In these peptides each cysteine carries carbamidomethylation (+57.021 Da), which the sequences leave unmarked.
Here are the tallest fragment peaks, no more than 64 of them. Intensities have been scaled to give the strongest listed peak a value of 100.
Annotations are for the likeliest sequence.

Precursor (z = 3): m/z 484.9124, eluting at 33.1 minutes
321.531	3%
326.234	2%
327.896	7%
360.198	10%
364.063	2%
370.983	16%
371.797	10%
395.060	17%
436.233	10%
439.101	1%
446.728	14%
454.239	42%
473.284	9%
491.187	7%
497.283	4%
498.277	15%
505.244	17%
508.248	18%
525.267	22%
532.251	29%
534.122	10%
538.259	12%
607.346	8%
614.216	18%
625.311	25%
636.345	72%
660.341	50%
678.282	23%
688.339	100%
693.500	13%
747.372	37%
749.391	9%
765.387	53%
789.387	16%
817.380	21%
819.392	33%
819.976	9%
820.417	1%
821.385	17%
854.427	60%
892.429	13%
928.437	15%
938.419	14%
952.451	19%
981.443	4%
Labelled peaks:
- 360.198: y3 +ANR
- 473.284: y4 +L
- 636.345: y5 +Y
- 765.387: y6 +E
- 454.239: b4
- 688.339: b6 +AY
- 817.380: b7 +E
- 747.372: y6-H2O
- 436.233: b4-H2O
- 508.248: b5-NH3
- 538.259: b9-H2O++
- 660.341: a6
- 789.387: a7
Best candidate: RAPEAYEYLANR
Assignment confidence: 99%
Next best: none in contention
Mods: none; Elemental formula: C64H97N19O20; Mass error: -0.2 ppm; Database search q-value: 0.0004; Neutral mass: 1451.715 Da

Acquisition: Enzyme: trypsin. Spectra were acquired on timsTOF Pro.